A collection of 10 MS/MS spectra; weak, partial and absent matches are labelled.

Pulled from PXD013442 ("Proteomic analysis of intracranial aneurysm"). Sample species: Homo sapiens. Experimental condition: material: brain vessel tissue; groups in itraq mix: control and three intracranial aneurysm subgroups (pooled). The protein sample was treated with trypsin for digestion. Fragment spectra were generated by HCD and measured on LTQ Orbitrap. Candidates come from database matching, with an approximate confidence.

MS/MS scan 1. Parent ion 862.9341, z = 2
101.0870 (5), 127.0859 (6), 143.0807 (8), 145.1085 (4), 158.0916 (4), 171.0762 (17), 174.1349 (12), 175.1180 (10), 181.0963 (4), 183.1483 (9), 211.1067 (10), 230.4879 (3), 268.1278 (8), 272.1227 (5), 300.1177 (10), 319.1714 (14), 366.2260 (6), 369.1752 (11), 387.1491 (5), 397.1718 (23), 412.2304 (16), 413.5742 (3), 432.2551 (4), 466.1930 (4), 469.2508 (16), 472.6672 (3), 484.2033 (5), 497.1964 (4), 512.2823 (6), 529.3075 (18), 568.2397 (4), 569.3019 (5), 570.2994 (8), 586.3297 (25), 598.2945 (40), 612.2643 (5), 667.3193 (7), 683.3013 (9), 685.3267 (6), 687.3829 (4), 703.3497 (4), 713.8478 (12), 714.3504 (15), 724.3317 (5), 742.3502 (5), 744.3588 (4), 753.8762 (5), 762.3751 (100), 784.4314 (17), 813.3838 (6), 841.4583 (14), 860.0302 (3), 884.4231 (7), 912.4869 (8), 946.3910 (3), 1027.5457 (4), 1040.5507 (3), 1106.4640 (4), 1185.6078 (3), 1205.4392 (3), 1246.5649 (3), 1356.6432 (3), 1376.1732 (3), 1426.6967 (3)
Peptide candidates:
1) [+144.1021]-GPP[+15.9949]GESGAAGPTGPIGSR	likely
Identified fragments: {"y17++": 762.3751, "b5": 598.2945, "y6": 586.3297, "PP[+15.9949]GE internal": 397.1718, "y5": 529.3075, "y8": 784.4314, "P[+15.9949]G internal": 171.0762, "b3": 412.2304, "b4": 469.2508, "a7": 714.3504, "y3": 319.1714, "y9": 841.4583, "a1": 174.1349, "y16++": 713.8478, "y1": 175.1180, "PP[+15.9949] internal": 211.1067, "P[+15.9949]GE internal": 300.1177, "PP[+15.9949]G internal": 268.1278, "AA internal": 143.0807, "y10": 912.4869, "a5": 570.2994, "b6-H2O": 667.3193, "b9": 884.4231, "b8": 813.3838, "b6": 685.3267, "y5-NH3": 512.2823, "y6-NH3": 569.3019, "PP[+15.9949]GES internal": 484.2033, "b7-H2O": 724.3317, "P[+15.9949]GES internal": 387.1491, "b7": 742.3502, "y4": 432.2551, "y1-NH3": 158.0916, "cleaved tag": 145.1085, "y7": 687.3829, "y16": 1426.6967, "y12": 1040.5507}

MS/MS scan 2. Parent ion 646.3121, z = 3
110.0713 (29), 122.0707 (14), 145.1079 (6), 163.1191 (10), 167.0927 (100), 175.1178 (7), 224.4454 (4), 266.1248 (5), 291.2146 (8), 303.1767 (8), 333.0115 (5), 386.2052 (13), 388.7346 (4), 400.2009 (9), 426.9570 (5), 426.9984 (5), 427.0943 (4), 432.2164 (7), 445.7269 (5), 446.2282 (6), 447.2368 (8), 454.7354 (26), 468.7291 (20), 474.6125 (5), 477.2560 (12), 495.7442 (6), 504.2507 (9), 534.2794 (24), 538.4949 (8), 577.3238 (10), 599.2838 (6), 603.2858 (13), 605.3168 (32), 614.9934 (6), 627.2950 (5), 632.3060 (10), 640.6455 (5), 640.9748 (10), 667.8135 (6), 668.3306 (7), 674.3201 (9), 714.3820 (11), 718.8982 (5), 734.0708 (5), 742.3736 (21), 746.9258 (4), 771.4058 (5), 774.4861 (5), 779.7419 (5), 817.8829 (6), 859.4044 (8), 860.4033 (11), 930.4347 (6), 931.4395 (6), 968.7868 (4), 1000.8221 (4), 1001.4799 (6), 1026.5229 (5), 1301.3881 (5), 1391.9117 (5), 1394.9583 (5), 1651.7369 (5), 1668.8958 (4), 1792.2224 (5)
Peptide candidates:
1) [+144.1021]-FGQGAHH[+57.0215]AAGQAGNEAGR	likely
Identified fragments: {"b5": 605.3168, "immonium H": 110.0713, "b4": 534.2794, "b6": 742.3736, "b7++": 468.7291, "y6": 603.2858, "b3": 477.2560, "a6": 714.3820, "parent-NH3+++ isotope": 640.9748, "b11++": 632.3060, "a5": 577.3238, "y7": 674.3201, "b8++": 504.2507, "y9": 859.4044, "y3": 303.1767, "y4": 432.2164, "y1": 175.1178, "y11": 1001.4799, "cleaved tag": 145.1079, "y10 isotope": 931.4395, "b15++": 817.8829, "y10": 930.4347, "b8-NH3++": 495.7442, "parent-NH3+++": 640.6455, "GAH internal": 266.1248}

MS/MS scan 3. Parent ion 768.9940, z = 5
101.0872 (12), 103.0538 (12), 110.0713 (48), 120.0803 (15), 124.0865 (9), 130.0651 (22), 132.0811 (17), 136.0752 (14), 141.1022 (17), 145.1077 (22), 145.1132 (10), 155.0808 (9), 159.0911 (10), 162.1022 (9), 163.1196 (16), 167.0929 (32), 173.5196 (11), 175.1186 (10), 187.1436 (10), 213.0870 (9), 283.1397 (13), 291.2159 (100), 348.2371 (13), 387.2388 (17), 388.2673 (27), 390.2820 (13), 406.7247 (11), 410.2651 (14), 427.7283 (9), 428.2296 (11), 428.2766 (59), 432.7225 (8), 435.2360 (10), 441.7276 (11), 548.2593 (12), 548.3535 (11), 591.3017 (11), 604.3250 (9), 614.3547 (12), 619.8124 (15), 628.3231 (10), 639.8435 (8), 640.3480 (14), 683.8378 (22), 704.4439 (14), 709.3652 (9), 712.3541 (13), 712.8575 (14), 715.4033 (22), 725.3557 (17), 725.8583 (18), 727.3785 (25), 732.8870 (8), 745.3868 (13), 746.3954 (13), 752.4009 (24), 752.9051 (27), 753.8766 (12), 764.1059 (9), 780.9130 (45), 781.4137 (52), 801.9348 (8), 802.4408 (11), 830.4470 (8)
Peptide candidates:
1) [+144.1021]-IEPSSSHVAEGQTLDLNC[+57.0215]VVPGQAH[+57.0215]AQVTWHK[+144.1021]	long shot
Identified fragments: {"y1": 291.2159, "y2": 428.2766, "y12++ isotope": 781.4137, "immonium H": 110.0713, "y12++": 780.9130, "b6-H2O": 727.3785, "y4": 715.4033, "b12++": 683.8378, "b13-NH3++": 725.8583, "b2": 387.2388, "b13-H2O++": 725.3557, "b11++": 619.8124, "b5-H2O": 640.3480, "y2-H2O": 410.2651, "PGQ internal": 283.1397, "b6": 745.3868, "PGQAH[+57.0215] internal": 548.2593, "y3": 614.3547, "b10++": 591.3017, "b7++": 441.7276, "immonium W": 159.0911, "y8++": 604.3250, "PG internal": 155.0808, "y9++": 639.8435, "y13++": 830.4470, "b7-H2O++": 432.7225}

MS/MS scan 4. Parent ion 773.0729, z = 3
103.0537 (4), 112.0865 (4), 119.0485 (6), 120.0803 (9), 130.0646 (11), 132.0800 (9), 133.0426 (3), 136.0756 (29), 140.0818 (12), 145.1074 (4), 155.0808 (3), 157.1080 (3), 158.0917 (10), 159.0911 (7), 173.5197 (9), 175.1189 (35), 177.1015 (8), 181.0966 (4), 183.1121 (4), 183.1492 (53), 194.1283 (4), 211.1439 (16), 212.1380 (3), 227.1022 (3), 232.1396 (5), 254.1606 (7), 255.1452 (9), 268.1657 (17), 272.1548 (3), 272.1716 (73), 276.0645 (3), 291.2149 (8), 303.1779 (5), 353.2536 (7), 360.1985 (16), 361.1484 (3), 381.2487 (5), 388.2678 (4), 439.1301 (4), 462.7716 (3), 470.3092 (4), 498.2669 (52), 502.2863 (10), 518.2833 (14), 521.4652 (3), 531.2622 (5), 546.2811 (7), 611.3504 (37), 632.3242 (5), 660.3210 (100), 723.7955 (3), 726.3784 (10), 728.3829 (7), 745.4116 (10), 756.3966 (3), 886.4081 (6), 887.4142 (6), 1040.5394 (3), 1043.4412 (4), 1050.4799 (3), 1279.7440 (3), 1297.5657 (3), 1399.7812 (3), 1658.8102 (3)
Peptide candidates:
1) [+144.1021]-SAGWNIPIGLLYC[+57.0215]DLPEPR at M+2	near certain
Elemental formula: C103[13C]3H163N26[15N]O29S
Protein's organism: Homo sapiens
Identified fragments: {"b5": 660.3210, "y2": 272.1716, "IP-CO internal": 183.1492, "y4": 498.2669, "y5": 611.3504, "y1": 175.1189, "immonium Y": 136.0756, "PIG internal": 268.1657, "IP internal": 211.1439, "b3": 360.1985, "a4": 518.2833, "y6": 726.3784, "y1-NH3": 158.0917, "y2-NH3": 255.1452, "immonium W": 159.0911, "b4": 546.2811, "y2-H2O": 254.1606, "y7 isotope": 887.4142, "y7": 886.4081, "b1": 232.1396, "IPIG internal": 381.2487, "b2": 303.1779, "a5": 632.3242, "cleaved tag": 145.1074, "immonium R-NH3": 112.0865, "YC[+57.0215]D internal": 439.1301, "PE internal": 227.1022, "y1-H2O": 157.1080, "immonium C(cam)": 133.0426, "C[+57.0215]D internal": 276.0645}

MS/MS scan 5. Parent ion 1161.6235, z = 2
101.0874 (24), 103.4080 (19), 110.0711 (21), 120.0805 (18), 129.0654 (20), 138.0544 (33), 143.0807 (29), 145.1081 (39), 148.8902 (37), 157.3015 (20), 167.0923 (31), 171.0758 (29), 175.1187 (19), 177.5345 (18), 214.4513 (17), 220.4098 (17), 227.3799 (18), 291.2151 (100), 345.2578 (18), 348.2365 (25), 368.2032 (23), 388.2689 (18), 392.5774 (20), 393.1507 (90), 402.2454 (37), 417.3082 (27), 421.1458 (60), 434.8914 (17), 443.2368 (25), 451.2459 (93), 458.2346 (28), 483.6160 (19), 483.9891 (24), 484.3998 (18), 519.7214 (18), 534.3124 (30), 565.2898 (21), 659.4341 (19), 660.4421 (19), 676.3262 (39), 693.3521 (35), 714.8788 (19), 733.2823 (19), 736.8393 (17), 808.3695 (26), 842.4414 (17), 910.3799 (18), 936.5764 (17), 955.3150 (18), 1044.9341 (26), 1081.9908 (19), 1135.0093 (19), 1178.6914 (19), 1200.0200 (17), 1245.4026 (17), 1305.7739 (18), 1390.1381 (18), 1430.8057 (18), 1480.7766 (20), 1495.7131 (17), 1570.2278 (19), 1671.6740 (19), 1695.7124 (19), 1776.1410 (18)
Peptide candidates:
1) [+144.1021]-K[+144.1021]LEEEQIILEDQNC[+57.0215]K[+144.1021] at M+1	near certain
Elemental formula: C91[13C]9H169N24[15N]3O33S
Protein's organism: Homo sapiens
Identified fragments: {"y1": 291.2151, "y2": 451.2459, "y4-NH3": 676.3262, "cleaved tag": 145.1081, "y4": 693.3521, "b1": 417.3082, "y5": 808.3695, "y3": 565.2898, "b3 isotope": 660.4421, "b3": 659.4341}

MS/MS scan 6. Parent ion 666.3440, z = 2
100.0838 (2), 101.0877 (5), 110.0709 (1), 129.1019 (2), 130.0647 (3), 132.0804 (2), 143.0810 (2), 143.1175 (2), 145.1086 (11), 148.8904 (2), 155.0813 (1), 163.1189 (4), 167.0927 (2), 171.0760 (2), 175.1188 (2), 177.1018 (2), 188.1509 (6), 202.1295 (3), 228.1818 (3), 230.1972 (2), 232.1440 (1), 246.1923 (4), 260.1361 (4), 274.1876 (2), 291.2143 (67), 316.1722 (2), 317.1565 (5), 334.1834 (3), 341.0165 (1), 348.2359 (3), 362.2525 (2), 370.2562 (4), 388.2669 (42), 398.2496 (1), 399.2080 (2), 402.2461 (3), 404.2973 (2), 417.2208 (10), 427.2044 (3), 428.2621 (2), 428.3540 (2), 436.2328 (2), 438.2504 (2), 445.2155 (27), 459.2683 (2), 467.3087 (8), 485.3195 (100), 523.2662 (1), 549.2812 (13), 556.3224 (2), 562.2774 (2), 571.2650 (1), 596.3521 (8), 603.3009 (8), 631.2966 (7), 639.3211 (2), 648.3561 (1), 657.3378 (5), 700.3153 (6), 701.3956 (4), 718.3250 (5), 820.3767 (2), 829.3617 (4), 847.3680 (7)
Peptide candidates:
1) [+144.1021]-N[+0.9840]GQWSEPPK[+144.1021]	near certain
Elemental formula: C54[13C]6H90N14[15N]2O18
Identified fragments: {"y3": 485.3195, "y1": 291.2143, "y2": 388.2669, "b3": 445.2155, "cleaved tag": 145.1086, "a3": 417.2208, "y4-H2O": 596.3521, "a4": 603.3009, "y3-H2O": 467.3087, "b6": 847.3680, "b4": 631.2966, "b5-H2O": 700.3153, "b5": 718.3250, "parent-H2O++": 657.3378, "b2": 317.1565, "b1": 260.1361, "y2-H2O": 370.2562, "y5": 701.3956, "b6-H2O": 829.3617, "b3-H2O": 427.2044, "y1-NH3": 274.1876, "a1": 232.1440}

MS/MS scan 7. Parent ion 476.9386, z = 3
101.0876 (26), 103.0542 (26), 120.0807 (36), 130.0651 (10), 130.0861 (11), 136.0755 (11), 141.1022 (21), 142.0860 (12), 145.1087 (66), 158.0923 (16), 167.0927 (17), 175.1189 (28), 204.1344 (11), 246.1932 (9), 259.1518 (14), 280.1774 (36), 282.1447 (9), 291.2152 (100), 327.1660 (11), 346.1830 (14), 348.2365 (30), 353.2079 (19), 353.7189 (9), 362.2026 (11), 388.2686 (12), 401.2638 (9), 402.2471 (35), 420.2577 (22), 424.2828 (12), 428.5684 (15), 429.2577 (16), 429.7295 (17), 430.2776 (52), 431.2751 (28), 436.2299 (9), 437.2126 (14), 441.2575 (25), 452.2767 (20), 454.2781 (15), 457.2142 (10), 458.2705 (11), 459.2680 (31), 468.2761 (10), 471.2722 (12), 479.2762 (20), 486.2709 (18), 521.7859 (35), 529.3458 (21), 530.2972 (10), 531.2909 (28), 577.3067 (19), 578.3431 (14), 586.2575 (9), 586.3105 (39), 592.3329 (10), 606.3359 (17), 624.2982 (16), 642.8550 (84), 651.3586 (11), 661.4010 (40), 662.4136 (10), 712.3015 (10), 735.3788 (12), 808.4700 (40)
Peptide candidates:
1) [+144.1021]-LEALK[+144.1021]EN[-17.0265]GGAR	likely
Identified fragments: {"cleaved tag": 145.1087, "a3": 430.2776, "y10++": 586.3105, "y9++": 521.7859, "y1": 175.1189, "y10-H2O++": 577.3067, "y8++": 486.2709, "y7++": 429.7295, "y1-NH3": 158.0923, "b3": 458.2705, "b9++": 592.3329, "y5": 457.2142, "y6": 586.2575}

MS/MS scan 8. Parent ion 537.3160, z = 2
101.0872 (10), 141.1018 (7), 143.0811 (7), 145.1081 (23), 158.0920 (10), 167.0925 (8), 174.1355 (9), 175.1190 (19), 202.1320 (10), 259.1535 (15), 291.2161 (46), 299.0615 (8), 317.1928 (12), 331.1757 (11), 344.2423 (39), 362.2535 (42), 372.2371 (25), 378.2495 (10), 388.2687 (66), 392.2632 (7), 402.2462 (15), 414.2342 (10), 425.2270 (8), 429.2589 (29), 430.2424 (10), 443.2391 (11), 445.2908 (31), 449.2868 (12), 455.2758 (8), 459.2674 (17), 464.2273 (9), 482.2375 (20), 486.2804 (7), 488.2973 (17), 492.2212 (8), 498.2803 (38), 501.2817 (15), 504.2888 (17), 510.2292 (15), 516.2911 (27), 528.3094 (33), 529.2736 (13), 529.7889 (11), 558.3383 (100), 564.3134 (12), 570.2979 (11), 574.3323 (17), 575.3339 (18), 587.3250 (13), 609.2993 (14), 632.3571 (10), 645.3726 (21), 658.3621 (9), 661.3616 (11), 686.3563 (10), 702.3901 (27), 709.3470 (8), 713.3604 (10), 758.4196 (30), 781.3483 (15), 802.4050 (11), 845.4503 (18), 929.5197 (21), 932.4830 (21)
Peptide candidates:
1) [+144.1021]-GGLGSP[+15.9949]GPK[+144.1021]	likely
Identified fragments: {"y4": 558.3383, "y2": 388.2687, "y1": 291.2161, "a3": 344.2423, "b5-H2O": 498.2803, "parent-H2O++": 528.3094, "y3": 445.2908, "b4": 429.2589, "b5": 516.2911, "y6": 702.3901, "b3": 372.2371, "cleaved tag": 145.1081, "y5": 645.3726, "a5": 488.2973, "b2": 259.1535, "b1": 202.1320, "b7": 686.3563, "a1": 174.1355, "a7": 658.3621}

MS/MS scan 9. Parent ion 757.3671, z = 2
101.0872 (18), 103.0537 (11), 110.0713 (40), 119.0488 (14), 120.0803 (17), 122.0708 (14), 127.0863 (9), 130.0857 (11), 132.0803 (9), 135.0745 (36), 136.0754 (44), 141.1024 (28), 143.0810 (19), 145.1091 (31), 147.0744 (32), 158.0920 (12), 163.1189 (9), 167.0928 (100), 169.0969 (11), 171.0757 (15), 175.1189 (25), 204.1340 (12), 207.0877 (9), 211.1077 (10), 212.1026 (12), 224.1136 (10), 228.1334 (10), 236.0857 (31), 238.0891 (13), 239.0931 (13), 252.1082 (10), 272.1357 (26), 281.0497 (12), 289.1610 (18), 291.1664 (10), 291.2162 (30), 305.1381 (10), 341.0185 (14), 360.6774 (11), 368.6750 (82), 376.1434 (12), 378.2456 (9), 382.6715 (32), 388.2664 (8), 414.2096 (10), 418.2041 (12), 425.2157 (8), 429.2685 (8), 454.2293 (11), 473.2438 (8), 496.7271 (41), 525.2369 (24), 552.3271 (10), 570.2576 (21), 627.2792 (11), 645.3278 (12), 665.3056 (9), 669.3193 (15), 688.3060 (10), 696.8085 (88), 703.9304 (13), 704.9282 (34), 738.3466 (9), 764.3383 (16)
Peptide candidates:
1) [+144.1021]-H[+57.0215]GESAWNLENR	long shot
2) [+144.1021]-HGE[+57.0215]SAWNLENR	long shot
The peaks do not settle the modification site.
Identified fragments for the leading candidate: {"immonium H": 110.0713, "cleaved tag": 145.1091, "y2-NH3": 272.1357, "y1": 175.1189, "y2": 289.1610, "y1-NH3": 158.0920, "y5": 645.3278, "y3": 418.2041, "b5-H2O": 665.3056}

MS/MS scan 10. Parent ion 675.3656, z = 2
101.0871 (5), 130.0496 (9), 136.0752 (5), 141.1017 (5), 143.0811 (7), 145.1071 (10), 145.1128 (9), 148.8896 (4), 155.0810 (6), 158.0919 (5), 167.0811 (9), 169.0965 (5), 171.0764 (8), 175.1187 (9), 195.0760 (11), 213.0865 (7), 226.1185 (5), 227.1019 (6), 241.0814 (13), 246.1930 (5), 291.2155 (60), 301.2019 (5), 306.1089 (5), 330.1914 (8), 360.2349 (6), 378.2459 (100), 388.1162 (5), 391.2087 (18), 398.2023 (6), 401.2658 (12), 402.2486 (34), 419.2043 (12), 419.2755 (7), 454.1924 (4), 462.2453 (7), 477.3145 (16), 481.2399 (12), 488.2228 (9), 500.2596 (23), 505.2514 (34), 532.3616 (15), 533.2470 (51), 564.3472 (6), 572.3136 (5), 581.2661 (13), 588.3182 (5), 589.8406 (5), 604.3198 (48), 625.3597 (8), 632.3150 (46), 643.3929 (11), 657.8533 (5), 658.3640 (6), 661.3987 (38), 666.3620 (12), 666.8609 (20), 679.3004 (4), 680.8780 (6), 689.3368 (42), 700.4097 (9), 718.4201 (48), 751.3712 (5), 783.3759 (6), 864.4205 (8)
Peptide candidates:
1) [+144.1021]-Q[-17.0265]YNVGPSVSK[+144.1021]	likely
Identified fragments: {"y2": 378.2459, "y1": 291.2155, "b3": 533.2470, "y6": 718.4201, "a4": 604.3198, "b4": 632.3150, "b5": 689.3368, "y5": 661.3987, "a3": 505.2514, "parent-NH3++": 666.8609, "a2": 391.2087, "y3": 477.3145, "b2": 419.2043, "parent-H2O++": 666.3620, "y5-H2O": 643.3929, "y6-H2O": 700.4097, "y2-H2O": 360.2349, "y4": 564.3472, "GP internal": 155.0810, "immonium Y": 136.0752}